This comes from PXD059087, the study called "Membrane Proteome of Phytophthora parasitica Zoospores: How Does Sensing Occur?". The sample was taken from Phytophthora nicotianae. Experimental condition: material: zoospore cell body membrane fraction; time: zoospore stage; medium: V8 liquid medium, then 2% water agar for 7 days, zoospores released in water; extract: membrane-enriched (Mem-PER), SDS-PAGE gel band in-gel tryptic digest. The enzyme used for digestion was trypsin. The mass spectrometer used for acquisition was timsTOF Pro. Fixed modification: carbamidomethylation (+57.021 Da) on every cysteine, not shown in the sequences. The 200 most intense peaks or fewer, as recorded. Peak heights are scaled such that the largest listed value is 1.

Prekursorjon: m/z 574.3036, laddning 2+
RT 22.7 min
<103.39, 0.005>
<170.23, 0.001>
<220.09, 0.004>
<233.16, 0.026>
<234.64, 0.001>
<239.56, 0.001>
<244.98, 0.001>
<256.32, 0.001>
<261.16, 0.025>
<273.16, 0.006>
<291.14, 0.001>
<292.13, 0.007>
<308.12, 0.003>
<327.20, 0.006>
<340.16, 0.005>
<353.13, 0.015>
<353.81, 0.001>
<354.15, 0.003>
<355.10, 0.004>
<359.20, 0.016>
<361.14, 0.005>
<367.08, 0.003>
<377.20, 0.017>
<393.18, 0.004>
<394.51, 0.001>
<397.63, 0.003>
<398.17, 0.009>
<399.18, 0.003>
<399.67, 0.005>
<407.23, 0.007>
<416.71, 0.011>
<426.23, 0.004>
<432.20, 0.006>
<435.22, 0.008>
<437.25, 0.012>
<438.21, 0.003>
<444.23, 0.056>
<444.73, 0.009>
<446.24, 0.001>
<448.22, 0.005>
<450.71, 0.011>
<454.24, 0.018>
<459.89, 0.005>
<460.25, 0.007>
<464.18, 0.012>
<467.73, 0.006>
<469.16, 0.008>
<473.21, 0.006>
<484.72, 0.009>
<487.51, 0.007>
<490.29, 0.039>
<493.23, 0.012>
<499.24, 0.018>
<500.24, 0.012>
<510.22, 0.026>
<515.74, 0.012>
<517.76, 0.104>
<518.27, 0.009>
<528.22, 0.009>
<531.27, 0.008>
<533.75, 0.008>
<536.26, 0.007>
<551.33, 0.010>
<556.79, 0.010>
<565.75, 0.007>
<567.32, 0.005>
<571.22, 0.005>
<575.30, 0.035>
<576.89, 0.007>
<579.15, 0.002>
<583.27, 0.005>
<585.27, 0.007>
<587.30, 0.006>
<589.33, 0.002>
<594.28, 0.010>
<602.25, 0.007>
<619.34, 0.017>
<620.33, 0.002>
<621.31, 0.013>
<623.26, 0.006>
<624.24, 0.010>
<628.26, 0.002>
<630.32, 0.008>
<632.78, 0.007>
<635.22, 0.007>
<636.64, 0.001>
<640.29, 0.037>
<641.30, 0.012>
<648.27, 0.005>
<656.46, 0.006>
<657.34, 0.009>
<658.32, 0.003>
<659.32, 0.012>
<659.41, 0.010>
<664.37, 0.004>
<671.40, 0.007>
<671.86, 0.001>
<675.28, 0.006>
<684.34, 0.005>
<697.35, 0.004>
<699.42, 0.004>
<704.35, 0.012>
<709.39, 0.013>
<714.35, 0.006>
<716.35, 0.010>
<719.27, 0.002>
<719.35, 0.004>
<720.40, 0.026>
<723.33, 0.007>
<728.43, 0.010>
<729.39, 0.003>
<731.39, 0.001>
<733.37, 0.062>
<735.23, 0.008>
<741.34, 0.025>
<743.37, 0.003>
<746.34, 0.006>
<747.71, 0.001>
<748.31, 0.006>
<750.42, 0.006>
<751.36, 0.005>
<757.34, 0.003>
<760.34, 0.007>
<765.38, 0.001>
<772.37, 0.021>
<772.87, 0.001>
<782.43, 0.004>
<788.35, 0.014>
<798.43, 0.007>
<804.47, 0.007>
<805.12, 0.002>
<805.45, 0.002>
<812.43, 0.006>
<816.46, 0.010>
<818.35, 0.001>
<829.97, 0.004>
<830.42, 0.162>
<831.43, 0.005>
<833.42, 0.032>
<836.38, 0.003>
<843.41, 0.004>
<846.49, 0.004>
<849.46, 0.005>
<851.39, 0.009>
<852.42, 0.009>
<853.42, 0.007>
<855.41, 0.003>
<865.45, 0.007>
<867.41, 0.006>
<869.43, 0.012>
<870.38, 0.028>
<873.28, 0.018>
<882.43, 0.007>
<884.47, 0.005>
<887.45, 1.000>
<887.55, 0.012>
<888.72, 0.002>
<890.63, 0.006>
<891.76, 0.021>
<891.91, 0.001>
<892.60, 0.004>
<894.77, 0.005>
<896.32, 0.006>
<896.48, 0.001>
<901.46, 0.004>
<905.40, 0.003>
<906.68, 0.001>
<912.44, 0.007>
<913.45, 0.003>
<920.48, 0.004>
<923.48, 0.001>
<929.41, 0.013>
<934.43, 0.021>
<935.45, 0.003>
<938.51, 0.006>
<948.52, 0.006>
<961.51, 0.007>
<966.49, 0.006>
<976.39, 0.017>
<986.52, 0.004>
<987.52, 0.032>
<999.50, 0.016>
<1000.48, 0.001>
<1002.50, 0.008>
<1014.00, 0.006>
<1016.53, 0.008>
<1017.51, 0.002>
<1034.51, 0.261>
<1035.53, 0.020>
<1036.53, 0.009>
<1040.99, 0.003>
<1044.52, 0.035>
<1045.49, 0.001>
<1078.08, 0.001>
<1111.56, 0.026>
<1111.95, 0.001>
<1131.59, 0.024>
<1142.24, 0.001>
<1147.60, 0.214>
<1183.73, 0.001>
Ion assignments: 887.45 y8 | 1034.51 y9 | 1147.60 parent | 830.42 y7 | 517.76 y9^2 | 733.37 y6 | 444.23 y8^2 | 490.29 y4 | 233.16 a2 | 261.16 b2 | 377.20 y3 | 619.34 y5 | 359.20 y3-H2O | 869.43 y8-H2O | 716.35 y6-NH3 | 398.17 internal GPNE | 435.22 y8-H2O^2 | 1016.53 y9-H2O | 882.43 b8-H2O | 831.43 y7 M+1 | 583.27 internal PNELE | 658.32 b6 | 1017.51 y9-NH3
Suggested sequence: IFGPNELETK
Reliability: 99%
PTMs: none | Chemical formula: C52H82N12O17 | Intensity explained: 60% | Cleavages seen: 7 of 9 | Measured neutral mass: 1146.593 Da | Residues the ladder does not order: E8-K10